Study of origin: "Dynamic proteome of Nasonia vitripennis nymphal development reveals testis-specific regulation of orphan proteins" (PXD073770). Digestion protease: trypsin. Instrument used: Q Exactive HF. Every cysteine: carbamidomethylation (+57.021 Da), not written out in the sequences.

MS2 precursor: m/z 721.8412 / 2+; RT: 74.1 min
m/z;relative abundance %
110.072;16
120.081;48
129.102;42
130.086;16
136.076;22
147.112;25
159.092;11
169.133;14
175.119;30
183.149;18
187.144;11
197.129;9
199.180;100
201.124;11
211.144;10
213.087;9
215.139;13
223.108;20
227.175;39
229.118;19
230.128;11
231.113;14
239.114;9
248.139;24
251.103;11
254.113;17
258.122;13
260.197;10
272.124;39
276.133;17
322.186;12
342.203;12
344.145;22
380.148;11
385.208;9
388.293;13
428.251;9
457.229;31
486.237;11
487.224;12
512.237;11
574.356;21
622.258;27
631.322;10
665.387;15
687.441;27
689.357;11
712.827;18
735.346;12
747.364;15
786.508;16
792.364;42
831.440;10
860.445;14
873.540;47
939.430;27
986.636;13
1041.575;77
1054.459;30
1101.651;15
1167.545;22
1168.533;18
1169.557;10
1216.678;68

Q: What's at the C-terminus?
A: The residue is arginine (R).

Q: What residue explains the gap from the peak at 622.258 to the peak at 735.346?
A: The gap comes to 113.088. The residue that fits is leucine or isoleucine (L/I), residue mass 113.084.

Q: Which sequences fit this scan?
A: QFIDFGLSACER
Match probability: 99%

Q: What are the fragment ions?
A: 120.081: Imm-F, 175.119: y1, 248.139: a2, 258.122: b2-H2O, 276.133: b2, 486.237: b4-H2O, 622.258: y5, 712.827: p-H2O++, 735.346: y6, 792.364: y7, 939.430: y8, 1054.459: y9, 1167.545: y10
Likely interfering peptide: IIDDLSVIADKLK, 2+, precursor 721.93. Ions: 147.112: y1, 227.175: b2, 260.197: y2, 342.203: b3, 388.293: y3, 457.229: b4, 574.356: y5, 687.441: y6, 786.508: y7, 873.540: y8, 1101.651: y10, 1216.678: y11